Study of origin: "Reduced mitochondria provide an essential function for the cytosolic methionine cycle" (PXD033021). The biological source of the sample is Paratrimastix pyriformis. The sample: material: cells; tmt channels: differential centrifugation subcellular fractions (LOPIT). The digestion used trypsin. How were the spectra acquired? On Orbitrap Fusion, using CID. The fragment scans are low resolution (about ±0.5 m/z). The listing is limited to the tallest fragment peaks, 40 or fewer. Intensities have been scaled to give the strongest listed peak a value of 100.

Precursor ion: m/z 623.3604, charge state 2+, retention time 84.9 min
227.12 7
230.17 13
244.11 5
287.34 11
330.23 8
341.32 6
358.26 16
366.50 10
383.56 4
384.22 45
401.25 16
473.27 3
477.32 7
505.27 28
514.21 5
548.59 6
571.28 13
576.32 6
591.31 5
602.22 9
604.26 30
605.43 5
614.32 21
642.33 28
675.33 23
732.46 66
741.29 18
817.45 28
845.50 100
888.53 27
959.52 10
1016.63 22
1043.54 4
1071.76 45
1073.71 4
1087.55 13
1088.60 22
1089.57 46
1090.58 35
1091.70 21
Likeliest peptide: (tmt)-GAFVAGLPER [0.99]
Molecular formula: C54[13C]4H93N14[15N]O15
Calculated monoisotopic mass: 1244.7080 Da
Mass error: -1.4 ppm
Matched intensity: 67%
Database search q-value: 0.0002
Source protein: CLASP N-terminal domain-containing protein (PAPYR_1986, A0ABQ8UV36)
Location: 349-358
Interpreted peaks:
845.50,b7+
732.46,b6+
384.22,y3-NH3+
1071.76,b9+
604.26,b4+
642.33,y6+
505.27,b3+
888.53,y8+
675.33,b5+
614.32,precursor-H2O++
741.29,y7+
358.26,b2+
401.25,y3+
571.28,y5+
287.34,b1+
959.52,y9+
330.23,a2+
477.32,a3+
576.32,a4+
514.21,y4+
605.43,b4+ isotope
1043.54,a9+